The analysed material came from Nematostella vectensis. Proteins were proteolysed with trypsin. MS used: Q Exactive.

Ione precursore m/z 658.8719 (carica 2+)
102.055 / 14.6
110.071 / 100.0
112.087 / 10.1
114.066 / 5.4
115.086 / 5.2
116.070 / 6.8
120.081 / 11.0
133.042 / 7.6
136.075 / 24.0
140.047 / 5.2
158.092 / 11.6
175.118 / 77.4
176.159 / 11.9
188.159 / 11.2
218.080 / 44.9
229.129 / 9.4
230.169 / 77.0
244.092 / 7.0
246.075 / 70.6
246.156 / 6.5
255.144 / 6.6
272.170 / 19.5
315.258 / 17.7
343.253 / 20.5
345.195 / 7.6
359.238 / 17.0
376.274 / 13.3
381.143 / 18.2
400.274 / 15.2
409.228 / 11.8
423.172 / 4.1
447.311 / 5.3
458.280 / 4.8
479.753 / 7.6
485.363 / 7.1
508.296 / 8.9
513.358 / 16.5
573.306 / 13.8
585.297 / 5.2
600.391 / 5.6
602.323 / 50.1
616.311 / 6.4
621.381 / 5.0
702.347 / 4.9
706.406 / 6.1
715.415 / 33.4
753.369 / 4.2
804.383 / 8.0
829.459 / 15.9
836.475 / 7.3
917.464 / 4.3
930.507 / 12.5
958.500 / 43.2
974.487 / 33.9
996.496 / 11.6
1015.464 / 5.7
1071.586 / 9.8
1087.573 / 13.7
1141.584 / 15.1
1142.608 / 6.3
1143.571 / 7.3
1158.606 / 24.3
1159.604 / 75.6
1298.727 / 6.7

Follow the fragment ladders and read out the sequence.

The precursor at m/z 658.8719 with charge 2+ has a neutral mass of 1315.729 Da.

y-ion ladder, read starting at the C-terminus, from H2O plus a proton (19.018):
y1 175.118: +156.100 = R
y2 246.156: +71.038 = A
y3 359.238: +113.082 = L/I
y5 602.323: +243.085 = a gap consistent with D + Q, or E + N, or G + W
y7 804.383: +202.060 = a gap consistent with A + M, or D + S
y8 917.464: +113.081 = L/I
y9 974.487: +57.023 = G
Taking the last y ion from MH+ leaves 342.25 = L/I with the terminal +229.16

b series from the N-terminal end, starting value H+ (1.007):
b1 343.253: +342.246 = L/I with the terminal +229.16
b2 400.274: +57.021 = G
b3 513.358: +113.084 = L/I
b4 600.391: +87.033 = S
b5 715.415: +115.024 = D
b6 829.459: +114.044 = N
b7 958.500: +129.041 = E
b8 1071.586: +113.086 = L/I
From the last b ion up to MH+ less water: 227.14 = a gap consistent with A + R, or L/I + N, or Q + V

We match the spectrum to (+229.16)-LGLSDNEIAR, calculated mass 1315.730 Da. The ladders do not distinguish L from I.

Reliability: 99%
Fragment matches:
* 102.06 = imm. E
* 112.09 = imm. R-NH3
* 158.09 = y1-NH3
* 175.12 = y1
* 229.13 = y2-NH3
* 230.17 = cleaved tag
* 246.16 = y2
* 315.26 = a1
* 343.25 = b1
* 359.24 = y3
* 400.27 = b2
* 485.36 = a3
* 513.36 = b3
* 585.30 = y5-NH3
* 600.39 = b4
* 602.32 = y5
* 715.42 = b5
* 804.38 = y7
* 829.46 = b6
* 917.46 = y8
* 930.51 = a7
* 958.50 = b7
* 974.49 = y9
* 1071.59 = b8